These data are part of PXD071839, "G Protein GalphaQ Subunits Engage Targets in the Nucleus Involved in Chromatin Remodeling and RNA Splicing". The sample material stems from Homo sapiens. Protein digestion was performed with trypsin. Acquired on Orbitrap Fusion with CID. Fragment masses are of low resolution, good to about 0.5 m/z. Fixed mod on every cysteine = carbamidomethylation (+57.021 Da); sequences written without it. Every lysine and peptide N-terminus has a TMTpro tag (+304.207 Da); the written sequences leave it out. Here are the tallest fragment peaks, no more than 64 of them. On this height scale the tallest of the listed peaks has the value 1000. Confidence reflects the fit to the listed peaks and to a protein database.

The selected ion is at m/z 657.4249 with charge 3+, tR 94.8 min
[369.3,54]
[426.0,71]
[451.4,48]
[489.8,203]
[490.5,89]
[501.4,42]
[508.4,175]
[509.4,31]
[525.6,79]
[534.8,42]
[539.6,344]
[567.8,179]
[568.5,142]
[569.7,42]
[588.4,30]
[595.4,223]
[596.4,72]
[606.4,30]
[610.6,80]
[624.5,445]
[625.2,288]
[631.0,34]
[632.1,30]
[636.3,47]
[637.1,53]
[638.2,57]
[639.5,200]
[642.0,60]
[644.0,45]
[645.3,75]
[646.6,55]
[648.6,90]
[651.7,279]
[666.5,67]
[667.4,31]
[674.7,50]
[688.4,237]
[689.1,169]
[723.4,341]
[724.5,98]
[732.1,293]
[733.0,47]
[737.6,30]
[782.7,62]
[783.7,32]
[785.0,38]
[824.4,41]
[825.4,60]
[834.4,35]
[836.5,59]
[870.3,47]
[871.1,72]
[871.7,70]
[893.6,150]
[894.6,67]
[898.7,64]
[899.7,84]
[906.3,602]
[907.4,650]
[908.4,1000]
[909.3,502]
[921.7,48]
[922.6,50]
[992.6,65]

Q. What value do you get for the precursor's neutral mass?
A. In daltons, 1969.253, from (m/z − 1.00728) × 3.

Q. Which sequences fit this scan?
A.
- KIQVGLGASGK: 0.99

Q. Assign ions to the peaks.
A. 624.5 b6^2+, 539.6 b4^2+, 723.4 y5, 732.1 b9^2+, 651.7 parent-H2O^3+, 688.4 b8^2+, 595.4 y3, 489.8 b3^2+, 567.8 b5^2+, 508.4 y2, 893.6 y7, 724.5 y5 M+1, 596.4 y3 M+1, 666.5 y4, 894.6 y7 M+1, 992.6 y8, 836.5 y6, 451.4 y1, 509.4 y2 M+1, 667.4 y4 M+1, 737.6 b1

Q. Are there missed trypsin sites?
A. Cleavage was missed after K1, for a total of 1.

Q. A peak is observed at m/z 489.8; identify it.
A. mz=489.8; ion=b3^2+; description=the first 3 residues (KIQ), charge 2+